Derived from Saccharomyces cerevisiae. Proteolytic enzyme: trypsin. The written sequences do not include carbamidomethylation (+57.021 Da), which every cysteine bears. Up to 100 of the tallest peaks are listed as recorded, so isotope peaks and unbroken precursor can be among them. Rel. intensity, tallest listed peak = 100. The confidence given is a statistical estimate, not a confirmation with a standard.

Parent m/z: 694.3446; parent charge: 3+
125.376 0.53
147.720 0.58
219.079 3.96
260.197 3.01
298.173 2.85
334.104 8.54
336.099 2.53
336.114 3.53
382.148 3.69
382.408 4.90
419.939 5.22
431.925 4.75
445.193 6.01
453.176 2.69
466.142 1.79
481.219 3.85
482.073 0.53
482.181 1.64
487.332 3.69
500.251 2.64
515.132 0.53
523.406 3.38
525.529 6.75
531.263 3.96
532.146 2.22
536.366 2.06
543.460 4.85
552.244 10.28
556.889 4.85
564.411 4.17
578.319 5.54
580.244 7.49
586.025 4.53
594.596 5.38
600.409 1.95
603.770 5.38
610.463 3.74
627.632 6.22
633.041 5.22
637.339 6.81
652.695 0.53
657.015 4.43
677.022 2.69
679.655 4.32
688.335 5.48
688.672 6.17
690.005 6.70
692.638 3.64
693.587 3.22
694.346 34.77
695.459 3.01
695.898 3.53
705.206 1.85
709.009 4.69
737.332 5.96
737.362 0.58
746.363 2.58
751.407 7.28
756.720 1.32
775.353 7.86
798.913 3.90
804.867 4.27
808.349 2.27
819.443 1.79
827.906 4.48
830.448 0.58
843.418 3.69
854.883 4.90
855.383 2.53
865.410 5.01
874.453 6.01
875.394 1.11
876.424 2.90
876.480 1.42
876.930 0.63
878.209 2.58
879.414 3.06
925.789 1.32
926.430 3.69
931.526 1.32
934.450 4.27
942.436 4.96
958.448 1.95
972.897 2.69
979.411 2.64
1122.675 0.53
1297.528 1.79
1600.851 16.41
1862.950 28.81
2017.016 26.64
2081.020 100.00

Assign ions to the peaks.
y2 at 260.20 | y4 at 487.33 | y5 at 600.41 | y11(2+) at 637.34 | y13(2+) at 751.41 | y14 at 1600.85 | y15(2+) at 874.45 | y16 at 1862.95 | b2 at 219.08 | b3 at 334.10 | b5 at 580.24 | b7 at 808.35 | b15(2+) at 854.88 | prec-18(3+) at 688.34 | prec(3+) at 694.35 | prec at 2081.02 | prec-18(3+)+i at 688.67 | b15(2+)+i at 855.38

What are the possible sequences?
* AM(ox)DFVLDDRTDEGLNLLK	secure, 99%

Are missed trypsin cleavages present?
Yes, 1; the enzyme did not cut after R9.

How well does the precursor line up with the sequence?
The deviation from the calculated m/z of 694.3455 is -1.3 ppm.

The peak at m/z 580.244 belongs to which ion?
The m/z 580.244 peak is b5, meaning the first 5 residues (AMDFV), charge 1+.

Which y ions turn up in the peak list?
y2, y4, y5, y11, y13, y14, y15 and y16.